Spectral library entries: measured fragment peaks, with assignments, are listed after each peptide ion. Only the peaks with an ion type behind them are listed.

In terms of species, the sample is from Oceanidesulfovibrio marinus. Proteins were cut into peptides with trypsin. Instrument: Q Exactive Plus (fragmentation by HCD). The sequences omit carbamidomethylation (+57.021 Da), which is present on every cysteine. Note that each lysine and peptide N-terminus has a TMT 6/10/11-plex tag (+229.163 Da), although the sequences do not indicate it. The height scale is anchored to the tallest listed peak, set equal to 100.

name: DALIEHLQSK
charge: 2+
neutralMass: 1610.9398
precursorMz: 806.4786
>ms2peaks
102.055:7 <E immonium>; 110.072:100 <H immonium>; 230.170:97 <cleaved tag>; 345.197:37 <b1>; 376.275:58 <y1>; 416.234:30 <b2>; 463.307:38 <y2>; 501.322:8 <a3>
529.318:56 <b3>; 591.366:77 <y3>; 634.380:12 <y9^2+>; 642.401:38 <b4>; 704.450:31 <y4>; 771.445:47 <b5>; 797.471:18 <precursor-H2O^2+>; 797.969:24 <precursor-NH3^2+>
841.510:37 <y5>; 908.507:24 <b6>; 970.555:29 <y6>; 1021.589:17 <b7>; 1083.638:20 <y7>; 1149.644:10 <b8>; 1196.721:9 <y8>; 1267.754:8 <y9>
1268.758:11 <y9 M+1>
ID confidence: 99%